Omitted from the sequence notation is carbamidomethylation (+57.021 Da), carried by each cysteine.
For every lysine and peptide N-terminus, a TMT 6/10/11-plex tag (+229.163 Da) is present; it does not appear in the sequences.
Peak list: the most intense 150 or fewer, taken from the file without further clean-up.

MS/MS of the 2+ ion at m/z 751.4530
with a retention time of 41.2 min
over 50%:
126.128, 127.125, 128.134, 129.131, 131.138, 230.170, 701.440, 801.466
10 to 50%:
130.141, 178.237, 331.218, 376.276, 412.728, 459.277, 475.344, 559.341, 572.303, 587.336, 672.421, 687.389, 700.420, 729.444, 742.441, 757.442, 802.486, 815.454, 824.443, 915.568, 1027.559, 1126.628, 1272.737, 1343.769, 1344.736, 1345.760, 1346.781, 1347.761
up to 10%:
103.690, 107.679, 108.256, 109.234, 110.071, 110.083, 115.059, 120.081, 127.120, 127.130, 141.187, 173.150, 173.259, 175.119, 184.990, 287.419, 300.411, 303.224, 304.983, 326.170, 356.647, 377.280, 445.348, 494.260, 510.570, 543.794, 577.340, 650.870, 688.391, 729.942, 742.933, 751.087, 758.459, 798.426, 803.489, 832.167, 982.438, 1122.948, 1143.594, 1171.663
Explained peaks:
* 376.276 = y1
* 475.344 = y2
* 701.440 = y4
* 802.486 = y5
* 915.568 = y6
* 331.218 = b1
* 459.277 = b2
* 587.336 = b3
* 700.420 = b4
* 801.466 = b5
* 1027.559 = b7
* 1126.628 = b8
* 577.340 = y8-18^2+
* 303.224 = a1
* 559.341 = a3
* 672.421 = a4
* 742.441 = p-18^2+
* 742.933 = p-17^2+
* 326.170 = int(PEV)
* 230.170 = whole tag
* 126.128 = reporter ion
* 127.120 = reporter ion
* 127.125 = reporter ion
* 127.130 = reporter ion
* 128.134 = reporter ion
* 129.131 = reporter ion
* 130.141 = reporter ion
* 131.138 = reporter ion
* 377.280 = y1 M+1
* 803.489 = y5 M+1
Potential peptides:
1. TQQLTPEVK | 0.99
Monoisotopic mass: 1500.8917 Da; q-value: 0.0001; Taxon: Felis catus; Order not fixed by the main ion series: P6-E7

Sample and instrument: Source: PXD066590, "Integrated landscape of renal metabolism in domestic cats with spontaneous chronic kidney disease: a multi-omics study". The sample was taken from Felis catus. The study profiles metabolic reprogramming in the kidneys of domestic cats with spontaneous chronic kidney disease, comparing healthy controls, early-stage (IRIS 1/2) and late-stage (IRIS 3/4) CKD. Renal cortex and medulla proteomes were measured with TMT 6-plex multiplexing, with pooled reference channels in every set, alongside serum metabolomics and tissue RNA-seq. The sample: material: kidney medulla. The digesting enzyme was trypsin. Analysis was carried out on Orbitrap Fusion Lumos.